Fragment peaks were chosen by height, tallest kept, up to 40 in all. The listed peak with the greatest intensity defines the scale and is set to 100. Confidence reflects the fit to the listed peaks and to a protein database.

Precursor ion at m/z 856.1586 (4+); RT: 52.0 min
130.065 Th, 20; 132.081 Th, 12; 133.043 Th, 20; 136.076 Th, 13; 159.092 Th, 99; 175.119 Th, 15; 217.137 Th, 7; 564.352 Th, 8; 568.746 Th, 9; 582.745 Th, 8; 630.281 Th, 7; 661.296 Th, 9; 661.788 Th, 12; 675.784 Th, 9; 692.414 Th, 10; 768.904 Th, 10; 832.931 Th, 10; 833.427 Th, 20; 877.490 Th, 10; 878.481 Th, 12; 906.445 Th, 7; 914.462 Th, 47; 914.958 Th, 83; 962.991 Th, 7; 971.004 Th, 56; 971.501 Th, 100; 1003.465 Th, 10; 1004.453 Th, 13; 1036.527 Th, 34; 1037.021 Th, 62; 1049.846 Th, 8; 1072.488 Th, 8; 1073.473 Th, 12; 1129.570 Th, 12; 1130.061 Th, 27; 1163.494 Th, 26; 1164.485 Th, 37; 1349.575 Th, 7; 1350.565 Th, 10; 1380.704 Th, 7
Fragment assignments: 175.119 y1 | 564.352 y4 | 692.414 y5 | 877.490 y7 | 1380.704 y11 | 768.904 y12^2 | 833.427 y13^2 | 914.958 y14^2 | 971.501 y15^2 | 1037.021 y16^2 | 1130.061 y17^2 | 1049.846 y25^3 | 1003.465 b9 | 1163.494 b10 | 1349.575 b11 | 906.445 y14-NH3^2 | 962.991 y15-NH3^2 | 133.043 a1 | 136.076 imm Y | 159.092 imm W
Possible sequences:
  C[Carbamidomethyl]NSIRVESGC[Carbamidomethyl]WMLYERPN[Deamidated]YQGQQYLLR (0.35)
  C[Carbamidomethyl]NSIRVESGC[Carbamidomethyl]WMLYERPNYQGQ[Deamidated]QYLLR (0.25)
  C[Carbamidomethyl]NSIRVESGC[Carbamidomethyl]WMLYERPNYQ[Deamidated]GQQYLLR (0.20)
  C[Carbamidomethyl]N[Deamidated]SIRVESGC[Carbamidomethyl]WMLYERPNYQGQQYLLR (0.10)
Protein's organism: Homo sapiens
Measured neutral mass: 3420.605 Da

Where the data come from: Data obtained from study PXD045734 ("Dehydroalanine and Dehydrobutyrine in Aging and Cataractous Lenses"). The sample was taken from Homo sapiens. Sample details: material: lens fiber cells; extract: urea-soluble fraction; lens region: inner nucleus. The proteins had been digested by trypsin. Setup: Q Exactive, HCD.